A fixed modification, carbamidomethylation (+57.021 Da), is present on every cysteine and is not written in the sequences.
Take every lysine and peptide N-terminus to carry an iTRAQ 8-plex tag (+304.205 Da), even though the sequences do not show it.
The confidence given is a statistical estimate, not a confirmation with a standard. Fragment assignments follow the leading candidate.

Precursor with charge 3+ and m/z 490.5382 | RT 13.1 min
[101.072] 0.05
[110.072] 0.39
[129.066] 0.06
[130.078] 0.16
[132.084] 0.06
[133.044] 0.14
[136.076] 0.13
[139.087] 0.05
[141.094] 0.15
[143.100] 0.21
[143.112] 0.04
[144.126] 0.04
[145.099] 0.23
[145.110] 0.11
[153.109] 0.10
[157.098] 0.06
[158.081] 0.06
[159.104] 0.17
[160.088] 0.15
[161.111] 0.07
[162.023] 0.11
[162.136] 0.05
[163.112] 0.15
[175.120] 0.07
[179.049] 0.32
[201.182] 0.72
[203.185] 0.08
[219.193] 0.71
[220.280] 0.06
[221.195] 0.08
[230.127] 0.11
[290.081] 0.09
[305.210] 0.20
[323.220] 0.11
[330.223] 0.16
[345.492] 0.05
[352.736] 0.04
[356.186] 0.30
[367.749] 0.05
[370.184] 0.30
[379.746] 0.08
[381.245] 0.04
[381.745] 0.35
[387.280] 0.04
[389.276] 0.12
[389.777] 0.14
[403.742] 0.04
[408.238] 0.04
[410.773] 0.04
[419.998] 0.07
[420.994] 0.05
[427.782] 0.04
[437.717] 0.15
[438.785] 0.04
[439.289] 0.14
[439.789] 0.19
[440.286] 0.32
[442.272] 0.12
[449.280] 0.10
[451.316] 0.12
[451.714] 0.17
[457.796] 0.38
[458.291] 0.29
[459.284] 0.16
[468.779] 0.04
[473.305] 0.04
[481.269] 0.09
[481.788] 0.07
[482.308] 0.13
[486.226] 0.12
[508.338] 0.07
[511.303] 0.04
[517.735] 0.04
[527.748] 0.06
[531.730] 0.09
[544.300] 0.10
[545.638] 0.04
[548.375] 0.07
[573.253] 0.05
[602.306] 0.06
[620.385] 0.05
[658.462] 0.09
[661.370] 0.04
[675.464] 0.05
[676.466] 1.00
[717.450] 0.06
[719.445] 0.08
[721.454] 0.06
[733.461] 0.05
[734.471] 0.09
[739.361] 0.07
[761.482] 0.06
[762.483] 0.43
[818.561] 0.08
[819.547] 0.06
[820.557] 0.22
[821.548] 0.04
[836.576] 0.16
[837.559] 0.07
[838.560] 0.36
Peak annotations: 179.049: y1, 442.272: b1, 602.306: b2, 739.361: b3, 370.184: b3++, 451.714: b4++, 531.730: b5++, 290.081: y2-NH3, 573.253: b6-H2O++, 101.072: immonium Q, 110.072: immonium H, 133.044: immonium C(cam), 136.076: immonium Y, 305.210: intact tag
Possible identities: {"HCHYCTQC": 0.60}

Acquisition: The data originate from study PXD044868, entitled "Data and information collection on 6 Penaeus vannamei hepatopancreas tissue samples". Sample from Penaeus vannamei. Sample details: material: hepatopancreas; treatment: white spot syndrome virus infection; time: 12 h post infection. Proteolysis: trypsin. Data were collected on Q Exactive HF.